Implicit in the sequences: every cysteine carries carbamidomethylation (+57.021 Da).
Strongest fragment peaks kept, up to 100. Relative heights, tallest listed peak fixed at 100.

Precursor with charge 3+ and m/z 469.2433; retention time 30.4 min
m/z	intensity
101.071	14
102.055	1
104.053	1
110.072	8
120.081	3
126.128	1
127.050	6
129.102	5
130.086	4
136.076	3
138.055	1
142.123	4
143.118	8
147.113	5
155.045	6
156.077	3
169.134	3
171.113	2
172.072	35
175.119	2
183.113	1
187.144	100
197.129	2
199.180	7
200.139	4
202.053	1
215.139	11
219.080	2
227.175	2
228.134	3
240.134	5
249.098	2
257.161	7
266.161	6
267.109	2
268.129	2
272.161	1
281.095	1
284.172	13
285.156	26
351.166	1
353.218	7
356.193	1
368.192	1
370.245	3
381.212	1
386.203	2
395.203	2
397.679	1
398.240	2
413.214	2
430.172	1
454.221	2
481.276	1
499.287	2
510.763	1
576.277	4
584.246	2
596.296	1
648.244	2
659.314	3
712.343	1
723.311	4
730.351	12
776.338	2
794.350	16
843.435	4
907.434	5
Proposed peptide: TLGNLIAM(ox)YEHK
Match confidence: high
Close rivals: none
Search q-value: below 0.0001
From protein: Glucose-6-phosphate isomerase (pgi, B6ELK8)
Taxon: Aliivibrio salmonicida
Ion assignments: a2 (187.144), internal-GN (172.072), internal-LGN (285.156), y6 (794.350), y2 (284.172), y6-CH4SO (730.351), b2 (215.139), Imm-H (110.072), internal-LG-CO (143.118), internal-LI-CO (199.180), y2-H2O (266.161), y1 (147.113), y1-H2O (129.102), y7 (907.434), y7-CH4SO (843.435), y4 (576.277), internal-NL-CO (200.139), y5 (723.311), y1-NH3 (130.086), Imm-Y (136.076), internal-NL (228.134), y5-CH4SO (659.314), internal-LGNL (398.240), b5 (499.287), y7²⁺ (454.221), y6-H2O (776.338), internal-EH (267.109), b4 (386.203), y3 (413.214), b2-H2O (197.129), internal-AM(ox) (219.080), internal-LI (227.175), internal-LG (171.113), internal-EH-H2O (249.098), y3-H2O (395.203), internal-YEH (430.172), y6²⁺ (397.679), Imm-E (102.055), b5-H2O (481.276), y10²⁺ (596.296), y8²⁺ (510.763), b4-H2O (368.192), b3 (272.161), Imm-M (104.053)

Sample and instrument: The material is from Aliivibrio salmonicida LFI1238. Sample conditions: strain: LFI1238; medium: minimal medium with 1% beta-chitin as sole carbon source; time: mid-exponential phase. Peptides were generated by digestion with trypsin. Acquisition details: instrument Q Exactive, fragmentation HCD.